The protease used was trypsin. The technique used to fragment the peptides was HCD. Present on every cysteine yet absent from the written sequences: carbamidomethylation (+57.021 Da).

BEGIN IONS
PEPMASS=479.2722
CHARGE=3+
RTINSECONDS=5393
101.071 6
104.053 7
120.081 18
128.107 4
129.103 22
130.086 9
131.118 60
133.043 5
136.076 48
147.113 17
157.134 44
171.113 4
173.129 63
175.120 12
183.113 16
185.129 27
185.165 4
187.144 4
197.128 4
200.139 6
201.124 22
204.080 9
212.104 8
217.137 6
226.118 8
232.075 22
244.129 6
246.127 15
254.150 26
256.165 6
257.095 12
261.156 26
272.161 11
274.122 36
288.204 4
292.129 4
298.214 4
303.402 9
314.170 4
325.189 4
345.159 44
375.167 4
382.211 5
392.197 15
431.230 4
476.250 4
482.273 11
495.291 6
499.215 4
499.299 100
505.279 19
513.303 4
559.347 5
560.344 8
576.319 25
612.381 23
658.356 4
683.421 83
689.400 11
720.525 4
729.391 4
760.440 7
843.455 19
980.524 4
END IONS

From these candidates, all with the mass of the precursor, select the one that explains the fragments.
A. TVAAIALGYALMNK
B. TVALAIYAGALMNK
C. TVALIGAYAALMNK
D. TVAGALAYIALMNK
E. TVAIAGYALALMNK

E = TVAIAGYALALMNK. Matched b and y ions by option: 8 for A, 8 for B, 7 for C, 9 for D and 11 for E.

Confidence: high, 99%
Peak assignments: 147.11 = y1, 261.16 = y2, 392.20 = y3, 505.28 = y4, 576.32 = y5, 689.40 = y6, 760.44 = y7, 980.52 = y9, 201.12 = b2, 272.16 = b3, 513.30 = b6, 129.10 = y1-H2O, 130.09 = y1-NH3, 244.13 = y2-NH3, 375.17 = y3-NH3, 183.11 = b2-H2O, 254.15 = b3-H2O, 495.29 = b6-H2O, 658.36 = b7-H2O, 729.39 = b8-H2O, 173.13 = a2, 256.17 = internal AIA, 292.13 = internal AGY, 298.21 = internal LAL, 104.05 = imm. M, 136.08 = imm. Y